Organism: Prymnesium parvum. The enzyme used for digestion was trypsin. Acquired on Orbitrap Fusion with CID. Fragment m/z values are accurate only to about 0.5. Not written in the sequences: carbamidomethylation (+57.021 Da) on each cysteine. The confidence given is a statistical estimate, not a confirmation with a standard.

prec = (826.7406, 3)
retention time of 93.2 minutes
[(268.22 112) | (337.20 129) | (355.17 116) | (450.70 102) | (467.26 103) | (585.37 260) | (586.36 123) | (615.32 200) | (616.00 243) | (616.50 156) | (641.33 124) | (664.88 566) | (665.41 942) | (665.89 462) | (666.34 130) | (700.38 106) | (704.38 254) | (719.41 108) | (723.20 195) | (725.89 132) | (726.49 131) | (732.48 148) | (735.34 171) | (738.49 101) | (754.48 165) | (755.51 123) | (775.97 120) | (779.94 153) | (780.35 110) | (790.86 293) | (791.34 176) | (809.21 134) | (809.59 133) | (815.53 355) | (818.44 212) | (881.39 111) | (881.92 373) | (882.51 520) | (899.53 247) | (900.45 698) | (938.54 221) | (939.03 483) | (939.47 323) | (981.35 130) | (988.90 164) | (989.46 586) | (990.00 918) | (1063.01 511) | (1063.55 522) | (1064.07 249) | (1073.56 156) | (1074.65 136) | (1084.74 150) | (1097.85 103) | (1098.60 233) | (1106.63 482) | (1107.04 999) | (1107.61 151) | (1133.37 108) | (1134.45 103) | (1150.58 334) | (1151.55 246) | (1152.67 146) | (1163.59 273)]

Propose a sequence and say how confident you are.
1) GPLSFTNGFNDVRPANSPIMSTR (prob. 99%)

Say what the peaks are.
b3 (268.22), b4-H2O (337.20), b4 (355.17), b6-H2O (585.37), b6-H2O M+1 (586.36), y11 2+ (615.32), y12 2+ (664.88), b7-NH3 (700.38), y6 (704.38), y7 (791.34), y16 2+ (881.92), y17 2+ (938.54), y18 2+ (989.46), y19 2+ (1063.01), y10 (1073.56), b11 (1150.58), b11 M+1 (1151.55)

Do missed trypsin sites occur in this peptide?
The peptide contains none.

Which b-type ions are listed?
b3, b4 and b11.

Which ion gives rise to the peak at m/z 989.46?
Peak m/z 989.46 -> y18 2+: the last 18 residues (TNGFNDVRPANSPIMSTR), charge 2+.

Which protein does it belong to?
Amine oxidase (AB1Y20_014544, A0AB34IAU5), residues 303 to 325.